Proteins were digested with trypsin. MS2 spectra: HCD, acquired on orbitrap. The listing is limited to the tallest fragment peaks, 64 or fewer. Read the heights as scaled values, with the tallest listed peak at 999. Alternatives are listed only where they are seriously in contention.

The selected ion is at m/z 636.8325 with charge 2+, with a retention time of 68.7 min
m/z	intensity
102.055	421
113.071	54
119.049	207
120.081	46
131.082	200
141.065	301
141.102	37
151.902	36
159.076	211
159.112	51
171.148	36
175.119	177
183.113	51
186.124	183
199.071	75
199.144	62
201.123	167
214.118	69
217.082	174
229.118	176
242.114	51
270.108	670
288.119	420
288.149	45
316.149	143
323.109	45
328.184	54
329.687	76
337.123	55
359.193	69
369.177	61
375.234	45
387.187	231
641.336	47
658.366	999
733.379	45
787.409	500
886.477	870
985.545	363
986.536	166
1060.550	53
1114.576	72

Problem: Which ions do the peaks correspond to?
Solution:
175.12	y1 +R
375.23	y3 +SL
658.37	y5 +PW
329.69	y5++
787.41	y6 +E
886.48	y7 +V
985.55	y8 +V
159.08	b2 +AS
288.12	b3 +E
387.19	b4 +V
641.34	y5-NH3
141.07	b2-H2O
270.11	b3-H2O
369.18	b4-H2O
131.08	a2
359.19	a4
171.15	internal VV-CO
183.11	internal SL-H2O
199.07	internal SE-H2O
199.14	internal VV
201.12	internal SL
217.08	internal SE
229.12	internal EV
316.15	internal SEV
328.18	internal EVV
102.06	immonium E

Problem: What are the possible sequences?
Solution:
- ASEVVEPWSLR, probability 0.99

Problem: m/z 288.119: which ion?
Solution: The ion b3 gives the peak at m/z 288.119; it corresponds to the first 3 residues (ASE), charge 1+.